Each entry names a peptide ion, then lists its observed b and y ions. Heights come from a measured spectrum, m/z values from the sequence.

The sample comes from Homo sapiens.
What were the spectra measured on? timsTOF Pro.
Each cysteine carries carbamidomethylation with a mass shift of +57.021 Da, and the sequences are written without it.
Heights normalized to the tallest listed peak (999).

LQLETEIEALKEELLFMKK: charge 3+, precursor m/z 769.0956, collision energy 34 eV
242.150	199	b2
355.234	263	b3
406.248	53	y3
484.277	117	b4
553.317	368	y4
583.336	339	y9^2
585.324	199	b5
675.397	292	y11^2
714.367	58	b6
739.918	245	y12^2
779.485	350	y6
796.460	123	y13^2
820.443	269	b14^2
827.451	117	b7
860.981	240	y14^2
908.527	146	y7
911.505	129	y15^2
976.026	479	y16^2
1027.531	111	b9
1032.568	999	y17^2
1037.570	134	y8
1096.598	532	y18^2
1165.665	105	y9
1278.749	275	y10
1349.786	123	y11
1478.829	228	y12
1591.913	117	y13

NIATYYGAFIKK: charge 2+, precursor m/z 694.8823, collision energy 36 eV
400.219	310	b4
663.419	999	y6
726.346	362	b6
826.482	413	y7
989.545	172	y8
1090.593	740	y9
1161.630	344	y10

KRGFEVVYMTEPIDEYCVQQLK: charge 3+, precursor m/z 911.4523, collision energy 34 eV
388.255	536	y3
490.272	360	b8^2
516.314	422	y4
534.263	525	y8^2
555.792	700	b9^2
606.316	999	b10^2
615.382	515	y5
670.837	783	b11^2
696.845	711	y11^2
717.404	618	b6
719.363	196	b12^2
761.366	206	y12^2
775.413	525	y6
775.905	463	b13^2
816.473	227	b7
833.419	474	b14^2
897.940	639	b15^2
938.476	453	y7
979.472	556	b16^2
979.536	371	b8
1008.476	484	y16^2
1058.010	484	y17^2
1059.487	258	b17^2
1067.519	258	y8
1110.576	340	b9
1173.051	93	b19^2
1182.546	443	y9
1211.624	206	b10
1293.622	319	b21^2
1295.630	649	y10
1340.667	484	b11
1392.683	206	y11
1521.725	93	y12
1622.773	566	y13

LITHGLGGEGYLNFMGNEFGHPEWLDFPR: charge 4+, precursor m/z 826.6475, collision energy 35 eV
227.175	421	b2
419.240	999	y3
439.740	585	b9^2
465.282	78	b4
468.251	765	b10^2
534.267	343	y4
549.783	86	b11^2
606.325	343	b12^2
627.307	414	y10^2
635.388	172	b6
647.351	539	y5
663.346	219	b13^2
692.409	187	b7
700.841	453	y11^2
736.880	367	b14^2
749.430	70	b8
765.362	265	y12^2
822.384	414	y13^2
833.430	359	y6
850.894	453	y14^2
878.473	172	b9
916.415	281	y15^2
935.495	242	b10
952.454	328	b18^2
962.473	148	y7
989.949	554	y16^2
1046.970	382	y17^2
1054.499	70	b20^2
1059.526	180	y8
1098.558	281	b11
1211.642	437	b12
1325.685	219	b13
1400.675	94	y11
1603.794	70	b15

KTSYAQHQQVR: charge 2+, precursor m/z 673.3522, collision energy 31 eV
274.187	891	y2
530.305	661	y4
667.363	430	y5
795.422	323	y6
866.459	999	y7
1029.522	907	y8
1217.602	415	y10

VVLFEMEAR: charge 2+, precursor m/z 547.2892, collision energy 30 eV
246.156	573	y2
312.228	550	b3
375.199	730	y3
506.239	999	y4
635.282	920	y5
782.350	539	y6
895.434	730	y7
994.503	247	y8

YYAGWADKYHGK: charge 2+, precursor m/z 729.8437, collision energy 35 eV
327.134	405	b2
341.193	542	y3
398.171	508	b3
455.193	413	b4
504.257	327	y4
632.352	353	y5
641.272	474	b5
712.309	77	b6
747.378	327	y6
818.416	431	y7
827.336	207	b7
1004.495	999	y8
1061.516	293	y9
1132.553	103	y10
1255.553	77	b10
1312.575	86	b11

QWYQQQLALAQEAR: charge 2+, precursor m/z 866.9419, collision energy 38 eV
315.145	466	b2
478.208	433	b3
503.257	766	y4
574.294	749	y5
606.267	682	b4
687.378	666	y6
734.326	150	b5
758.416	633	y7
871.500	150	y8
1046.505	782	b8
1127.617	999	y10
1230.627	782	b10
1255.675	333	y11
1418.739	583	y12

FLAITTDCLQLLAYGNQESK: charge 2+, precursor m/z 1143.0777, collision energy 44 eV
332.197	794	b3
363.187	698	y3
445.281	999	b4
491.246	739	y4
546.329	506	b5
605.289	315	y5
662.310	479	y6
762.403	643	b7
825.374	684	y7
896.411	643	y8
1009.495	274	y9
1035.518	342	b9
1122.579	506	y10
1163.577	630	b10
1250.638	794	y11
1276.661	424	b11
1363.722	123	y12
1389.745	123	b12
1460.782	452	b13
1623.845	260	b14
1638.779	287	y14